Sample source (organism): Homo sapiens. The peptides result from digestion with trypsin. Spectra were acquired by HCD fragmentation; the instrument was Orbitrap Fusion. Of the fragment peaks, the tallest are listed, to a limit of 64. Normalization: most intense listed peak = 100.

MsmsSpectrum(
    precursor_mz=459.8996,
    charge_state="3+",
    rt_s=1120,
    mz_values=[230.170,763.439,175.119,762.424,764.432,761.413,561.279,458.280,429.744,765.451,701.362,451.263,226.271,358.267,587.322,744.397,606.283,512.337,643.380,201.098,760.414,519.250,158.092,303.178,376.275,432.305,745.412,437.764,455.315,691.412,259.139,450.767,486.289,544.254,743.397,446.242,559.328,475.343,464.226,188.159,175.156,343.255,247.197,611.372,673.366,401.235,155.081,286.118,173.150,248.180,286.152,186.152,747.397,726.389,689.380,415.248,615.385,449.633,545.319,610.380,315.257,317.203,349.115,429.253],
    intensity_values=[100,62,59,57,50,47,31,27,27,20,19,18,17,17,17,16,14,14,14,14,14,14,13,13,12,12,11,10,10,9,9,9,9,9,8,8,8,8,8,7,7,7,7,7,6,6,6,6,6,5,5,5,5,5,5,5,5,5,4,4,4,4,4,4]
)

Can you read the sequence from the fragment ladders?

The precursor has m/z 459.8996 and charge 3+, which gives a neutral mass of 1376.677 Da.

From the C-terminus, the y series, with water plus one proton (19.018) as its origin:
y1 175.119: +156.101 = R
y2 303.178: +128.059 = Q
y4 519.250: +216.072 = a gap that fits D + T, or E + S (order open)
y5 606.283: +87.033 = S
Remainder from the last y ion to MH+: 771.40 = unidentified residues

b series, N-terminal end first, starting from the mass of a proton (1.007):
b1 343.255: +342.248 = L/I with the terminal +229.16
b2 458.280: +115.025 = D
b3 587.322: +129.042 = E
b4 701.362: +114.040 = N

From b 701.362, y 606.283 and the neutral mass: 71.05 = A

What the steps support is (+229.16)-LDENAS[216.072 Da]QR; they leave the rest open. L is written for L/I.

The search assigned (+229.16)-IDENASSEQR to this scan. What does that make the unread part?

SE weighs 216.075, for the gap of 216.072.
Its calculated mass is 1376.673 Da, and the precursor gives 1376.677.

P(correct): 99%
Peak annotations:
158.092	y1-NH3
175.119	y1
230.170	intact tag
286.152	y2-NH3
303.178	y2
315.257	a1
343.255	b1
458.280	b2
519.250	y4
559.328	a3
587.322	b3
606.283	y5
673.366	a4
701.362	b4